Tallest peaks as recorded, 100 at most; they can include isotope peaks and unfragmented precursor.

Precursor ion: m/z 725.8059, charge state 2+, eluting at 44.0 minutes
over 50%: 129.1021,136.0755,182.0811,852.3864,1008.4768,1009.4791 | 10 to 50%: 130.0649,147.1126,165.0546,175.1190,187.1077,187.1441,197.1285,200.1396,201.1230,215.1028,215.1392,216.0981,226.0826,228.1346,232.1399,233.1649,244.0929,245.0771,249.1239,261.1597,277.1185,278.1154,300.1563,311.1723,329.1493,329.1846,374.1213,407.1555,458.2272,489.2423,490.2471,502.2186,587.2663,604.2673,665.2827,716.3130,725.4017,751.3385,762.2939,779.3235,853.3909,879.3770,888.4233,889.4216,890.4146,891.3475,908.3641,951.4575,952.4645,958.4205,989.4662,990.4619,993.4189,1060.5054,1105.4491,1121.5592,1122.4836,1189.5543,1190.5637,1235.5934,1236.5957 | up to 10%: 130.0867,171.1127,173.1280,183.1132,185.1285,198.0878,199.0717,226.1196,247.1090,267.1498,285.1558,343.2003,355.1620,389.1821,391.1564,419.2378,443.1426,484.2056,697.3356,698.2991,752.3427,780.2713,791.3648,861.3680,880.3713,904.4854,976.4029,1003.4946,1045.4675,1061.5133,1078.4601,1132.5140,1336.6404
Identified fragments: 182.0811 = y1 +Y; 329.1493 = y2 +F; 215.1028 = b2 +DV; 343.2003 = b3 +K; 458.2272 = b4 +D; 587.2663 = b5 +E; 716.3130 = b6 +E; 879.3770 = b7 +Y; 993.4189 = b8 +N; 698.2991 = b6-18; 861.3680 = b7-18; 976.4029 = b8-17; 1105.4491 = b9-17; 187.1077 = a2; 374.1213 = int(DEE); 407.1555 = int(EYN); 502.2186 = int(KDEE); 136.0755 = immonium Y
Best hit: DVKDEEYNEFY
Confidence in the match: 99%
Modifications: none; Calculated mass: 1449.5936 Da; Intensity explained: 25%; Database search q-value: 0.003

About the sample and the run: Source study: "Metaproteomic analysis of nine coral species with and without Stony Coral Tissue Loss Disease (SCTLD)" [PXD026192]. Metaproteomic survey of the coral holobiont in nine reef-building coral species sampled as apparently healthy colonies or colonies with Stony Coral Tissue Loss Disease (SCTLD), to find molecular traits of disease progression shared across species. The runs here cover six species. Recorded for this sample: organism: Pseudodiploria clivosa; material: coral nubbin (tissue with skeleton). The digesting enzyme was trypsin. Instrument = Orbitrap Fusion Lumos.